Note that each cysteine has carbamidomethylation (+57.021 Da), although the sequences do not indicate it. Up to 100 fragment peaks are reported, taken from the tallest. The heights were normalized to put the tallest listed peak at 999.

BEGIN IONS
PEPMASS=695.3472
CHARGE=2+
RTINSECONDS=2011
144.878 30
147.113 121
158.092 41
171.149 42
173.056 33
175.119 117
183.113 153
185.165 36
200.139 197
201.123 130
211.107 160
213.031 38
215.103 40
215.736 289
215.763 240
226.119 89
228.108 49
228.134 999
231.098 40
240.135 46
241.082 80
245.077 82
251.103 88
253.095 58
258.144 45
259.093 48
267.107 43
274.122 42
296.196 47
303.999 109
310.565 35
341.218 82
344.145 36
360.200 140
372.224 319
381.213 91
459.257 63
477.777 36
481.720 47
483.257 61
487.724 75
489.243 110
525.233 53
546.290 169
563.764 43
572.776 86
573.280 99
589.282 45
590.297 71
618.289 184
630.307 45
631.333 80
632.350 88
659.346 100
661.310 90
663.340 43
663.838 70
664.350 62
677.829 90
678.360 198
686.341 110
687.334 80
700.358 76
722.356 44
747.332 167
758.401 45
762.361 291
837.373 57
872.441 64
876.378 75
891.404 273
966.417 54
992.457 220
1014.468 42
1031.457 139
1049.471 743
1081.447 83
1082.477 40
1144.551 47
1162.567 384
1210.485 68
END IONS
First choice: LNLGTETDSSPQK 0.99
Mods: none | Molecular formula: C57H96N16O24 | Monoisotopic mass: 1388.6783 Da | Share of listed intensity explained: 53% | Bond coverage: 10 of 12 | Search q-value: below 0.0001 | Protein: Serine/threonine-protein kinase N1 (PKN1, A1A4I4) | Protein positions: 554-566 | Organism: Bos taurus | Order not fixed by the main ion series: L1-N2, P11-Q12
Annotated peaks: 228.134: b2, 1049.471: y10, 1162.567: y11, 372.224: y3, 762.361: y7, 891.404: y8, 992.457: y9, 200.139: a2, 546.290: y5, 211.107: b2-17, 1031.457: y10-18, 147.113: y1, 686.341: p-18^2, 573.280: y11-18^2+i, 381.213: b4-17, 661.310: y6, 226.119: PQ internal, 572.776: y11-18^2, 341.218: b3, 487.724: y9-18^2, 459.257: y4, 525.233: y10^2, 1144.551: y11-18, 258.144: y2-17, 231.098: TE internal
Likely interfering peptide: DLIHDQDEDEEEEEGQR (3+), giving 175.119: y1, 360.200: y3, 489.243: y4, 837.373: b7, 966.417: b8, 1081.447: b9, 1210.485: b10

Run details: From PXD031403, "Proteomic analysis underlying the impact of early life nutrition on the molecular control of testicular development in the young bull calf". Source species: Bos taurus. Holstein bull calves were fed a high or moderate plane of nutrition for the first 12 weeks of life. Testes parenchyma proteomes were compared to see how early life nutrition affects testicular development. Sample details: material: testes parenchyma. Protein digestion was performed with trypsin. Instrument used: Q Exactive. Fragmentation used: HCD.